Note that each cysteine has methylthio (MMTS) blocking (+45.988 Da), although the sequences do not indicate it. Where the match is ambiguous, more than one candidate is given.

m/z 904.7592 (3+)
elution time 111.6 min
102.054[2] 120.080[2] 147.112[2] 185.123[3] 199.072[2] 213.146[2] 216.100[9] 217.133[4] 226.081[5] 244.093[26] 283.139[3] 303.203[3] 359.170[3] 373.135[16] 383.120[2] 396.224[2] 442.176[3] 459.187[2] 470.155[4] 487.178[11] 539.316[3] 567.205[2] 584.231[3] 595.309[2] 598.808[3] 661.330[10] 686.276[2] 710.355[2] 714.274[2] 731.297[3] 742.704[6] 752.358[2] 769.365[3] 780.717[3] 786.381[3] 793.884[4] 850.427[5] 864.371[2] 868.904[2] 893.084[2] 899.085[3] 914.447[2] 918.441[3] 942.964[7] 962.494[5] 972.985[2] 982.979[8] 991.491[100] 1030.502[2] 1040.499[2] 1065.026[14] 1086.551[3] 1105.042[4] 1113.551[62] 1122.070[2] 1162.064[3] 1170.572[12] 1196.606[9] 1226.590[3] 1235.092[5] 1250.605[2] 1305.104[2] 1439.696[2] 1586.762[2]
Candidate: NEENPFPGQLFNEPHGPNVYEGVK
Conf.: 0.99
Mods: none
Elemental formula: C122H174N32O39
Calculated mass: 2711.2616 Da
Intensity explained: 84%
Neutral mass: 2711.256 Da
Specificity: one end was not made by the enzyme
Matched peaks:
| m/z | ion |
|---|---|
| 102.05 | imm(E) |
| 120.08 | imm(F) |
| 147.11 | y1 |
| 216.10 | a2 |
| 226.08 | b2-H2O |
| 244.09 | b2 |
| 283.14 | PGQ internal |
| 303.20 | y3 |
| 359.17 | NPF internal |
| 373.14 | b3 |
| 396.22 | PGQL internal |
| 459.19 | a4 |
| 470.16 | b4-NH3 |
| 487.18 | b4 |
| 567.21 | b5-NH3 |
| 584.23 | b5 |
| 595.31 | y5 |
| 598.81 | y11++ |
| 714.27 | b6-NH3 |
| 731.30 | b6 |
| 780.72 | y21+++ |
| 793.88 | y14++ |
| 850.43 | y15++ |
| 899.09 | p-NH3+++ |
| 914.45 | y16++ |
| 942.96 | y17++ |
| 962.49 | y9 |
| 982.98 | y18-NH3++ |
| 991.49 | y18++ |
| 1065.03 | y19++ |
| 1105.04 | y20-NH3++ |
| 1113.55 | y20++ |
| 1162.06 | y21-NH3++ |
| 1170.57 | y21++ |
| 1196.61 | y11 |
| 1226.59 | y22-NH3++ |
| 1235.09 | y22++ |
| 1439.70 | y13 |
| 1586.76 | y14 |

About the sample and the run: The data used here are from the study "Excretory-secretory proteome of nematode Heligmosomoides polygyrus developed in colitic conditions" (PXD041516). Sample organism: Heligmosomoides polygyrus bakeri. Conditions of this sample: material: excretory-secretory products; time: L4 stage (6 days post infection). Protein digestion was performed with trypsin. The mass spectrometer was LTQ Orbitrap Elite.